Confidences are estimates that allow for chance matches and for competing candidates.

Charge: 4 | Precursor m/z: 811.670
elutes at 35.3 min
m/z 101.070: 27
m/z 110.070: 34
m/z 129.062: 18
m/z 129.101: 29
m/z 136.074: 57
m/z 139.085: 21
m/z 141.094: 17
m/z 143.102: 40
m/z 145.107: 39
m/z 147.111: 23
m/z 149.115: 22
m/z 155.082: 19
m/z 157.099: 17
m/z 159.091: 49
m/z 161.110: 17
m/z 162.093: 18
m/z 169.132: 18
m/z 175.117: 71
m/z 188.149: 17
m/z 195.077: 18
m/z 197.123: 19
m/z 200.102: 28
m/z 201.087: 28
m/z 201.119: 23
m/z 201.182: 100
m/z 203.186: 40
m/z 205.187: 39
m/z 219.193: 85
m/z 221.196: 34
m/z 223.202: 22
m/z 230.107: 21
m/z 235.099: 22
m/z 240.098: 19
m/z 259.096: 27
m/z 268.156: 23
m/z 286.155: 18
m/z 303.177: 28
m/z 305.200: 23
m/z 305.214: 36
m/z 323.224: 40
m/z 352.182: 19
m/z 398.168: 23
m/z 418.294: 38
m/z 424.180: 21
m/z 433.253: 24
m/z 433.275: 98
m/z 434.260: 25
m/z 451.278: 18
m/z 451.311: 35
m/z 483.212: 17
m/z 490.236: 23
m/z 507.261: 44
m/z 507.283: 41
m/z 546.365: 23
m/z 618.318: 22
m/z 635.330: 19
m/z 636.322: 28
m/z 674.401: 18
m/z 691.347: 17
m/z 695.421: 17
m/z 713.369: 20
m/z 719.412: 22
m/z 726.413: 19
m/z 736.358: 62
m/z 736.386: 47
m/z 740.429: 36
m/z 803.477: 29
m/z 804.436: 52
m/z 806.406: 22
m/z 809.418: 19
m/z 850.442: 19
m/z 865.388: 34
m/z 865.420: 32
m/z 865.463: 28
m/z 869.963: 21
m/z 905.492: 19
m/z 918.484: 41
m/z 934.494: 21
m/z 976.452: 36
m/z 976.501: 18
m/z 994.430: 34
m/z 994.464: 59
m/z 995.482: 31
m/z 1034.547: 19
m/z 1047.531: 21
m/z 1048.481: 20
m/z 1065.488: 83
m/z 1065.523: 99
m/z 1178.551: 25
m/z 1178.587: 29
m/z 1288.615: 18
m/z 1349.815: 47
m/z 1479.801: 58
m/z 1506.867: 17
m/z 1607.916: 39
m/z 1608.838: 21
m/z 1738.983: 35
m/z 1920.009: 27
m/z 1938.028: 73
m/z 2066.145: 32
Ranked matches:
1. [+304.2054]-QLQEDK[+304.2054]EQMAQQLAEETQGFQR (prob. 99%)
Theoretical neutral mass: 3242.6451 Da; Cleavages seen: 18 of 21; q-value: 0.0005; Species: Felis catus; Order not fixed by the main ion series: E4-D5, K6-E7, G19-F20
Labelled peaks: {"433.275": "b1", "1065.488": "y9", "1938.028": "b11", "175.117": "y1", "994.464": "y8", "1479.801": "b7", "804.436": "b8^2", "736.386": "y6", "507.261": "y4", "918.484": "b5", "1607.916": "b8", "305.214": "tag ion", "976.452": "y8-18", "740.429": "b7^2", "865.420": "y7", "1178.587": "y10", "303.177": "y2", "101.070": "Imm-Q", "1920.009": "b11-18", "490.236": "y4-17", "546.365": "b2", "869.963": "b9^2", "1048.481": "y9-17", "635.330": "y5", "905.492": "b10^2", "286.155": "y2-17", "674.401": "b3", "1288.615": "y11-18"}

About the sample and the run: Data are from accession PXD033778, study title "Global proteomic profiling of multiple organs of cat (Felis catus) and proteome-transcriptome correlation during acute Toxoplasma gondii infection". Sample from Felis catus. Sample conditions: time: 7 days post-infection. The digestion used trypsin. Measurements were performed with TripleTOF 5600 as the instrument.